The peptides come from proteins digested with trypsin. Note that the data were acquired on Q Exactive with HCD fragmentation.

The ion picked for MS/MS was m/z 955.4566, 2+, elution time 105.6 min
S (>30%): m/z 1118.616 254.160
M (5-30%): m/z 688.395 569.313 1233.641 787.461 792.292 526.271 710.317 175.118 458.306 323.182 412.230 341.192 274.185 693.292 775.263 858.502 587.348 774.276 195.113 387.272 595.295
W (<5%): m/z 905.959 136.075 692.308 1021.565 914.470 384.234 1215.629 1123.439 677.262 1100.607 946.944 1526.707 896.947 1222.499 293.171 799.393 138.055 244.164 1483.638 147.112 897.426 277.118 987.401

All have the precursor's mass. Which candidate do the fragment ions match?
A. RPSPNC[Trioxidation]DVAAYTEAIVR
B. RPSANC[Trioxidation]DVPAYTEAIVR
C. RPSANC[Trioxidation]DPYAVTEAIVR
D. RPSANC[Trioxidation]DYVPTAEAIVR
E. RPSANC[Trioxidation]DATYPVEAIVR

C.

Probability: 90%
Marked peaks:
y10: 1118.62
b2: 254.16
y6: 688.40
y11: 1233.64
y7: 787.46
b7: 792.29
b5: 526.27
y1: 175.12
y4: 458.31
b3-H2O: 323.18
b4: 412.23
b3: 341.19
y2: 274.19
b7-NH3: 775.26
y8: 858.50
y5: 587.35
b7-H2O: 774.28
y3: 387.27
immonium Y: 136.08
y9: 1021.57
a4: 384.23
y11-H2O: 1215.63
b10: 1123.44
b6: 677.26
y10-H2O: 1100.61
precursor-NH3++: 946.94
b11: 1222.50